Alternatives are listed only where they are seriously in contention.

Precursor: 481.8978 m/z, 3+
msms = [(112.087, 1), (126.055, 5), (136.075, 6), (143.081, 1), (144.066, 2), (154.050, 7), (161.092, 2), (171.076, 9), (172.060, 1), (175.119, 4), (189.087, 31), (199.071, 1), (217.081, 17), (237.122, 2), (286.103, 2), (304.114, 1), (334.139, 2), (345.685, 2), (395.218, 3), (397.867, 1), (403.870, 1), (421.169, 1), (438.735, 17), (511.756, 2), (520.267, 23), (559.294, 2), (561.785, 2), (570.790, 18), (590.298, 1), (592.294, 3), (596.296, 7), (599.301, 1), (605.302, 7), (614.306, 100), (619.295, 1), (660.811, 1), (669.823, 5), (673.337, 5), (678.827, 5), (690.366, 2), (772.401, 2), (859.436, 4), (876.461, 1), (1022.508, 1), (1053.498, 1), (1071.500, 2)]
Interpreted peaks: 175.119 -> y1, 690.366 -> y6, 345.685 -> y6^2+, 395.218 -> y7^2+, 876.461 -> y8, 438.735 -> y8^2+, 520.267 -> y9^2+, 570.790 -> y10^2+, 614.306 -> y11^2+, 678.827 -> y12^2+, 217.081 -> b2, 304.114 -> b3, 559.294 -> y5-17, 673.337 -> y6-17, 772.401 -> y7-17, 859.436 -> y8-17, 1022.508 -> y9-17, 511.756 -> y9-17^2+, 561.785 -> y10-18^2+, 605.302 -> y11-18^2+, 669.823 -> y12-18^2+, 199.071 -> b2-18, 286.103 -> b3-18, 189.087 -> a2, 112.087 -> R-17 immonium, 136.075 -> Y immonium
Hits:
  SESTYSVNSTGRR | 99%
Modified residues: none; Error: -2.4 ppm; Matched intensity: 84%; Residues the ladder does not order: N8-R12

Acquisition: MS2 fragmentation method: HCD. Sample: chemically synthesised peptides.